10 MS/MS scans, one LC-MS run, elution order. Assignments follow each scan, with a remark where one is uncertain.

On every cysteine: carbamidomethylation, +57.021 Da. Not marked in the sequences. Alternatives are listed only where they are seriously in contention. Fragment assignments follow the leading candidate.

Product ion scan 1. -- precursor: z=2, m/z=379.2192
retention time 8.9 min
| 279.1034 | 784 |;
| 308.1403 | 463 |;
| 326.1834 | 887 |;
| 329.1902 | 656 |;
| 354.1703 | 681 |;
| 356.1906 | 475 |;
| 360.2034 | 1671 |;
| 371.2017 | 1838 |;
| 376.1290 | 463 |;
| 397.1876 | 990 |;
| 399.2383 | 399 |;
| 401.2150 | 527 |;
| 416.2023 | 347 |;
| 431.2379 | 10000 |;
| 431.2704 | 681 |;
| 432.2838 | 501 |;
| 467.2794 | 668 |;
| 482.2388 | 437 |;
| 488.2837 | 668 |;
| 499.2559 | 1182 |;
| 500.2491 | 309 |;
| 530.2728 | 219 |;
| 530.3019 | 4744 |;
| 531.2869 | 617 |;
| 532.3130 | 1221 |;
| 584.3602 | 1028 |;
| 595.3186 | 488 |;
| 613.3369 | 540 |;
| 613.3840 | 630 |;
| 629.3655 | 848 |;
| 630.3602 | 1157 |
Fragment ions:
360.2034  y3 +NAR
431.2379  y4 +A
530.3019  y5 +V
629.3655  y6 +V
356.1906  int. VANA
Peptide: QVVANAR
Certainty: leaning, 80%
Also possible: other - doubtful, 20%

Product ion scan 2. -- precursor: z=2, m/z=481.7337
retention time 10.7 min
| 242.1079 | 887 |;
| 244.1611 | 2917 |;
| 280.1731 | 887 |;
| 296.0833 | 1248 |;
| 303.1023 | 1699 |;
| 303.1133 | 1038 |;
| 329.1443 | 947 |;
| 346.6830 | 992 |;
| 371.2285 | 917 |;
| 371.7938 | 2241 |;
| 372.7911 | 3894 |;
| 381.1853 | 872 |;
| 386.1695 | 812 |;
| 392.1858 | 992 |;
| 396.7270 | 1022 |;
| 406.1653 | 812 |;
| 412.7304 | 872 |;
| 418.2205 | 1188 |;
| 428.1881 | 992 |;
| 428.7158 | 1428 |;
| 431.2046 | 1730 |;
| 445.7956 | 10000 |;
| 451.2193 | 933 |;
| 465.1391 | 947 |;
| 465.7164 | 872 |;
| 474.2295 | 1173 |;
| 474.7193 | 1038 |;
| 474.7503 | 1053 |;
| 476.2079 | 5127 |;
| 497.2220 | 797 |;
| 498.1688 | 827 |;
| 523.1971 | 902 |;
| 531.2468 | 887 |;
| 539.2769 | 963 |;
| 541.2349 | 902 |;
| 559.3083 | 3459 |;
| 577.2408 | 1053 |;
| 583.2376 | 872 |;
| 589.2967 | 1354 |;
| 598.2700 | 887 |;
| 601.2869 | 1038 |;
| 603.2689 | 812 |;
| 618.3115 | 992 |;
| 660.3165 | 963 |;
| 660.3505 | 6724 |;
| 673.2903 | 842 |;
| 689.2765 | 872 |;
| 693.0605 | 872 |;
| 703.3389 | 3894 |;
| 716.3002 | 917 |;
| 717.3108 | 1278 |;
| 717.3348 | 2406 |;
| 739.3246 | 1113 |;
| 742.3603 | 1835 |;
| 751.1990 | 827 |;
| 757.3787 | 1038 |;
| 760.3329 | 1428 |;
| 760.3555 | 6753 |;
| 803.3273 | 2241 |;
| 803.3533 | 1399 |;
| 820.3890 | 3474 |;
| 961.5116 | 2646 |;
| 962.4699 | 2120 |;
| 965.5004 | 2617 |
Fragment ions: none
Peptide: no confident match

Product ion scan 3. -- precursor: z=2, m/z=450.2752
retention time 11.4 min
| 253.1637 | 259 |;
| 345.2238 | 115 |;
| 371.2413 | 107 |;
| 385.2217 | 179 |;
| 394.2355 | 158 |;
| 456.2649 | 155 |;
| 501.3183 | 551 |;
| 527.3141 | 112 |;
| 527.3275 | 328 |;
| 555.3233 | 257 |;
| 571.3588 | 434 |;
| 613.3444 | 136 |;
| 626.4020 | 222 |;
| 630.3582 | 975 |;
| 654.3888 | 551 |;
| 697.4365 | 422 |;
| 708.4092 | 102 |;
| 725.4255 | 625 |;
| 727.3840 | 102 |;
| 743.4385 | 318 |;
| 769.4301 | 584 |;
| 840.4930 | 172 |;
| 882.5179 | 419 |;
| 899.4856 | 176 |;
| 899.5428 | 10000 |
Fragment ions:
345.2238  y3 +VAR
501.3183  y5 +GV
630.3582  y6 +E
456.2649  b4
555.3233  b5 +V
654.3888  b6 +V
725.4255  b7 +A
769.4301  y7-NH3
385.2217  y7-NH3 2+
253.1637  b2-NH3
708.4092  b7-NH3
371.2413  a3
527.3275  a5
697.4365  a7
899.5428  parent
Peptide: IREGVVAR
Certainty: fairly confident, 95%

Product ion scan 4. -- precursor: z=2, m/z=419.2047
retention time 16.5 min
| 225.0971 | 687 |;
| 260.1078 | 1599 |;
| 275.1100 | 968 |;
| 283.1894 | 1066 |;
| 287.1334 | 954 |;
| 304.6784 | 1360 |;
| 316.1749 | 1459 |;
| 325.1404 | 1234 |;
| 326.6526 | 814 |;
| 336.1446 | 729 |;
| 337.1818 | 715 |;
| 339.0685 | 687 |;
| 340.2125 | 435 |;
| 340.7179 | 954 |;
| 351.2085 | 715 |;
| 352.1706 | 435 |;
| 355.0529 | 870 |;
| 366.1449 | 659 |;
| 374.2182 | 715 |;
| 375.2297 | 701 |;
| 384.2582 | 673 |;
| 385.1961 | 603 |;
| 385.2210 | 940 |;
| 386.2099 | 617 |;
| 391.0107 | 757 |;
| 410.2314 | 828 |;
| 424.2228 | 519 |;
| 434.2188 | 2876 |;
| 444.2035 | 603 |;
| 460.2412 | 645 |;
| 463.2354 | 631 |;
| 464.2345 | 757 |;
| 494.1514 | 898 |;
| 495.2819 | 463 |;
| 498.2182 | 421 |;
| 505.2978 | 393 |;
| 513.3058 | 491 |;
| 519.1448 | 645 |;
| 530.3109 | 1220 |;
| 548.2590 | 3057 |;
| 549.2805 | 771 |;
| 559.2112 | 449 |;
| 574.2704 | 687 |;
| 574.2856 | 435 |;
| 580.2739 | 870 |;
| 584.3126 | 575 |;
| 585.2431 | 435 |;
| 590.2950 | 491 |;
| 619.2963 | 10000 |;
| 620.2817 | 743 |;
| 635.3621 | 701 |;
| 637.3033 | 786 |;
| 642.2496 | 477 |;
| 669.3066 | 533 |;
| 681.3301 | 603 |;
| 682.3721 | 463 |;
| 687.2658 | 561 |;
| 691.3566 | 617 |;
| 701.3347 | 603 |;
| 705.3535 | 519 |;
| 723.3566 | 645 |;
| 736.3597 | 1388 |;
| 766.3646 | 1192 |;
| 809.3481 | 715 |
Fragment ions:
434.2188  y3 +VCR
548.2590  y4 +N
619.2963  y5 +A
766.3646  y6 +F
Peptide: AFANVCR
Certainty: leaning, 80%
Also possible: other - doubtful, 20%

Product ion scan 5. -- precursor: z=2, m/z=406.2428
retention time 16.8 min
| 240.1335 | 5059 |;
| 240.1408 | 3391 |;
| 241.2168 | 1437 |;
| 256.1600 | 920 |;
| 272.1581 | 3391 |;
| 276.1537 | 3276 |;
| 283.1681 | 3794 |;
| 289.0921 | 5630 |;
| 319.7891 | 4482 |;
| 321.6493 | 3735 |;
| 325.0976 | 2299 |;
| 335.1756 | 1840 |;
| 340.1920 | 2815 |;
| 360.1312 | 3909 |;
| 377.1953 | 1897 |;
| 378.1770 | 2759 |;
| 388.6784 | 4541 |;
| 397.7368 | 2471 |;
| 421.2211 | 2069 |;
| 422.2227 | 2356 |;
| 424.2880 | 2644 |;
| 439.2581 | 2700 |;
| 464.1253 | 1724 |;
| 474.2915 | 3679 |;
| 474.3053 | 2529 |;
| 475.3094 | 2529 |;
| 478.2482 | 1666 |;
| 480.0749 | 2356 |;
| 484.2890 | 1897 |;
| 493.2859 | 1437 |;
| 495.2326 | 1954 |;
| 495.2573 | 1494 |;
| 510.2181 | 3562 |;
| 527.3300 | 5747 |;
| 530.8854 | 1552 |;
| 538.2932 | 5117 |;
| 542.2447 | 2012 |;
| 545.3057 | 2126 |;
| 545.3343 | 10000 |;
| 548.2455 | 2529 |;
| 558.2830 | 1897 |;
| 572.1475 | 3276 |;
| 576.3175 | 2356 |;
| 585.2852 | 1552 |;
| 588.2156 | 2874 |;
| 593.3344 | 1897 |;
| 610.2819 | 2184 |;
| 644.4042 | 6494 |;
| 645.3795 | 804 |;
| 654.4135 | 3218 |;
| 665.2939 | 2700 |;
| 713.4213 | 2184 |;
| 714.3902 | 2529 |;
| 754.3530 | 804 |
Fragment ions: none
Peptide: none found

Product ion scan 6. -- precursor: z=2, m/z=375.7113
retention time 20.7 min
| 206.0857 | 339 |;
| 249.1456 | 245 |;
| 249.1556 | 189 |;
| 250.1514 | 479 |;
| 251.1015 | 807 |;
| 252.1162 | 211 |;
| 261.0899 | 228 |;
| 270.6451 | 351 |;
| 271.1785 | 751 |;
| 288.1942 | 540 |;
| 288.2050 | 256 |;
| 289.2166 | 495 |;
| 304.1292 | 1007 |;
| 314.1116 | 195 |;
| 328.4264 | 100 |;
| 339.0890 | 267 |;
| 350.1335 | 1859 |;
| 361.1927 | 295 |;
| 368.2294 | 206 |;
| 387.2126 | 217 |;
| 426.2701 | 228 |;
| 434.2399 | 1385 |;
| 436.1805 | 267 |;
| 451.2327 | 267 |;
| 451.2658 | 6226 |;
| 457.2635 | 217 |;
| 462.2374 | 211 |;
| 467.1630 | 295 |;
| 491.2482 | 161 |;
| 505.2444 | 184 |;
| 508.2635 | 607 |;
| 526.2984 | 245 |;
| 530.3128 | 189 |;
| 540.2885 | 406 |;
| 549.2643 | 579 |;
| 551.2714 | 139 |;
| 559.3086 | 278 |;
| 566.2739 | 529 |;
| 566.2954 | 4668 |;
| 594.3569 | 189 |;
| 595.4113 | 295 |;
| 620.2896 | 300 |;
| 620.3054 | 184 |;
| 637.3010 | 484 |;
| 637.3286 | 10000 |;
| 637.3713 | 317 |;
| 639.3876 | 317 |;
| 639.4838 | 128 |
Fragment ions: none
Peptide: no confident match

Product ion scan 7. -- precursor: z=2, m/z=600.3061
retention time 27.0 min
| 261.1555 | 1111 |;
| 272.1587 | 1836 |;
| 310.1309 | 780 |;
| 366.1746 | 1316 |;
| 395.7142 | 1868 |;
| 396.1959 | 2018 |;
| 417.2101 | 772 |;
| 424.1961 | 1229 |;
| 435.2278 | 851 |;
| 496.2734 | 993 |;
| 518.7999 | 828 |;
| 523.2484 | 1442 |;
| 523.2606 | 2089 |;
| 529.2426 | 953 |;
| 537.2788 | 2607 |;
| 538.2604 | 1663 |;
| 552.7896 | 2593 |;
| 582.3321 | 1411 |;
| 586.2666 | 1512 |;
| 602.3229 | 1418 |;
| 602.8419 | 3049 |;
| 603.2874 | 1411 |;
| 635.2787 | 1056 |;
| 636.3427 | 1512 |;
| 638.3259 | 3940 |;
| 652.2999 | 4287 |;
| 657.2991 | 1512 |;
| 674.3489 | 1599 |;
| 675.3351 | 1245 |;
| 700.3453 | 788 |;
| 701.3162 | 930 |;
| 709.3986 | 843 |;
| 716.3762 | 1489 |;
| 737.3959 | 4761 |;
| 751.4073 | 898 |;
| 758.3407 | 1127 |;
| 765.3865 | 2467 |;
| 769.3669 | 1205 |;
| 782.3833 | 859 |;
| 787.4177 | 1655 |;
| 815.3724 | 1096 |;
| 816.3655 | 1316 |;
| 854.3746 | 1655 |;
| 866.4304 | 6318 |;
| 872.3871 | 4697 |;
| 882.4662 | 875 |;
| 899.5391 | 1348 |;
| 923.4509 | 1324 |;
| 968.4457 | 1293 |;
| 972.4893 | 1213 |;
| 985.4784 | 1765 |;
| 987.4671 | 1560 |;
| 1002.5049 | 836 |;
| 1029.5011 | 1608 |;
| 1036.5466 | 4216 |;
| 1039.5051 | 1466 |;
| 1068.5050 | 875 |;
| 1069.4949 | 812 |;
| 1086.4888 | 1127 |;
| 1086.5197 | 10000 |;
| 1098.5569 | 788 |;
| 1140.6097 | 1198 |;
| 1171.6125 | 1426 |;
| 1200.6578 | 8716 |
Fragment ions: none
Peptide: not identified

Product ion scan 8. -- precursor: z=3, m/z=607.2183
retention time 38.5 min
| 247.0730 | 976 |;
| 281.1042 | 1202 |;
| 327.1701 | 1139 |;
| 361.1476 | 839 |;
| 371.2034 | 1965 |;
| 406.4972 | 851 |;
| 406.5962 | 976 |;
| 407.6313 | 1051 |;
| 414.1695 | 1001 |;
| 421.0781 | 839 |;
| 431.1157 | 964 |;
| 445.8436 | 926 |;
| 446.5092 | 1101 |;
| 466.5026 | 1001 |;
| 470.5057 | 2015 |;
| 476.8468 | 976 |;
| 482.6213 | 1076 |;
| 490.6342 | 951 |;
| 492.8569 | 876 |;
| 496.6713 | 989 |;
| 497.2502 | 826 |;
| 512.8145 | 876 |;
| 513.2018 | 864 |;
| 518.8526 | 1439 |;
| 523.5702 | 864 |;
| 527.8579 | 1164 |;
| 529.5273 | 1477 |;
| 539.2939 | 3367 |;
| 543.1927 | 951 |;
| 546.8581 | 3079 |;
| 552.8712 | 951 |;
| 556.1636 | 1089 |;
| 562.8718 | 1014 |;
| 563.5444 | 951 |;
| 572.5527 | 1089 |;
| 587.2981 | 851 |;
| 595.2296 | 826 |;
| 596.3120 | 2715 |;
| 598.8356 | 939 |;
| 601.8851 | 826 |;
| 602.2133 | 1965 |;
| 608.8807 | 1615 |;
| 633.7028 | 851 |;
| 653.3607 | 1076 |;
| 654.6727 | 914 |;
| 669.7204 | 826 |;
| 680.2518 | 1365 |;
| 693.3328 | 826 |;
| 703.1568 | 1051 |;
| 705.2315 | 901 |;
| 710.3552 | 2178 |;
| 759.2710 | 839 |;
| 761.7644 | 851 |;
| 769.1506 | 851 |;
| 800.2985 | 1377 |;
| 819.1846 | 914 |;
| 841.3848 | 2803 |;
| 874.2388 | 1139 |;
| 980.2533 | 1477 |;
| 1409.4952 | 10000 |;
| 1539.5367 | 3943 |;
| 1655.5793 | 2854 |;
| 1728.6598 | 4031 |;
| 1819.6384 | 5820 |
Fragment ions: none
Peptide: unknown

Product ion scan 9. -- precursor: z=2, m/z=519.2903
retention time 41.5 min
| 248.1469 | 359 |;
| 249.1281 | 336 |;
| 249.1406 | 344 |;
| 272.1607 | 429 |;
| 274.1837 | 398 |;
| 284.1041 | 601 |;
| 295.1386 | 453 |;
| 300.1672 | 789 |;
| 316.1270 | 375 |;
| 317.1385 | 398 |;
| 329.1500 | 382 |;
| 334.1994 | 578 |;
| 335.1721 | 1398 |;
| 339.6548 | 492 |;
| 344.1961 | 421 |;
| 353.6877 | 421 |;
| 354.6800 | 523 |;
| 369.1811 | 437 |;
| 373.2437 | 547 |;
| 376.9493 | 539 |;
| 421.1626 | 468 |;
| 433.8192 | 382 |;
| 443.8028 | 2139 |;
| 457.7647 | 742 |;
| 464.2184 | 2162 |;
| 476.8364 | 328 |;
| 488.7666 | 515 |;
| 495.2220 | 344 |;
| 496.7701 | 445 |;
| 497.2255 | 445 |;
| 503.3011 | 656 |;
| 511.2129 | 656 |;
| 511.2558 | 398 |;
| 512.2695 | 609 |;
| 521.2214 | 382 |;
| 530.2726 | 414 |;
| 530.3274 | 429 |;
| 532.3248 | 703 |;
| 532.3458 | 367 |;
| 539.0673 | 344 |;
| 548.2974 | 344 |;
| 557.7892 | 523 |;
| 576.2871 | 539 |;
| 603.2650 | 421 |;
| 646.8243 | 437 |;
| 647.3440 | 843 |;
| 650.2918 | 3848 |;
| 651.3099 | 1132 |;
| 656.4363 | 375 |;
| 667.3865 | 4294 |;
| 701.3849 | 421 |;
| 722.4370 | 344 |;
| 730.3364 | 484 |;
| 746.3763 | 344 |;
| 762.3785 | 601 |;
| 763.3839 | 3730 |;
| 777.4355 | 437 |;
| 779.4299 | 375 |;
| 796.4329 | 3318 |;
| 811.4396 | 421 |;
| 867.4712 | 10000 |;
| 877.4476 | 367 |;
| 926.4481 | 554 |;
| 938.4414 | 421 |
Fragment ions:
274.1837  y2 +VR
667.3865  y5 +FFV
334.1994  y5 2+
796.4329  y6 +E
867.4712  y7 +A
503.3011  y4-NH3
495.2220  int. AEFF
Peptide: AVAEFFVVR
Certainty: doubtful, 30%
Also possible: other - leaning, 70%
Probable second peptide in the scan: EFIWEMGK, 2+, precursor 520.25. Ions: y3 335.1721, y4 464.2184, y5 650.2918, y6 763.3839

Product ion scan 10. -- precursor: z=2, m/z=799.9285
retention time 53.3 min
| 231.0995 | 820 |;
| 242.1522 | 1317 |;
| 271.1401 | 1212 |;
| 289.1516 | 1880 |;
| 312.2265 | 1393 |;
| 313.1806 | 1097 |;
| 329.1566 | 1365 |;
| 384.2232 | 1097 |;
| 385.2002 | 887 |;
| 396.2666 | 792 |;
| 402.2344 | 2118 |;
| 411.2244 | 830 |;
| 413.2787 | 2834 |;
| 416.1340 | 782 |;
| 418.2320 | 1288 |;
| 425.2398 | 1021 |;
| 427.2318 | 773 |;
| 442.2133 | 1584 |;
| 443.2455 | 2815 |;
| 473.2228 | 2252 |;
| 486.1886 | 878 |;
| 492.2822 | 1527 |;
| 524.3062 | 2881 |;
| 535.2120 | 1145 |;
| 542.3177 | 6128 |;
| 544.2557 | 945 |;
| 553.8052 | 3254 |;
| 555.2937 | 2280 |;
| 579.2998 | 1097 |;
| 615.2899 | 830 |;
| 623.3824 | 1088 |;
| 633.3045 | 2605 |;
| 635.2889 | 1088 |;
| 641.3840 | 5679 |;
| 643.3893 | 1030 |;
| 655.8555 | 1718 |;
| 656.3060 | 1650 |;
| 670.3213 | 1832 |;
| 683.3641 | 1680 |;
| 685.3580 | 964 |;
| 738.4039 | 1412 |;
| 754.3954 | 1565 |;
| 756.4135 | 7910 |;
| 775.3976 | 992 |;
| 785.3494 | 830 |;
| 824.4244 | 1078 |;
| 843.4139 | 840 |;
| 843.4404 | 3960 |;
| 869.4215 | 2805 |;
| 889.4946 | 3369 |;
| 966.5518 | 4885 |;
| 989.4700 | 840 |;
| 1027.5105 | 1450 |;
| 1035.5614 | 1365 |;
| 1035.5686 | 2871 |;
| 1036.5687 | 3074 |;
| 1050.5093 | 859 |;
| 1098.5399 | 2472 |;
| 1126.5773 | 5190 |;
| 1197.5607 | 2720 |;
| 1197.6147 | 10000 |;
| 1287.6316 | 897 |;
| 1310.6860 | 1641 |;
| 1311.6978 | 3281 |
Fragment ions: none
Peptide: none found

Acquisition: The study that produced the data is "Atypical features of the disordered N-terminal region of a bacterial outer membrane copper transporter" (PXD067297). The sample derives from Caulobacter vibrioides NA1000. Conditions of this sample: strain: NA1000; medium: PYE. Proteins were subjected to digestion with trypsin. What were the spectra measured on? timsTOF Pro.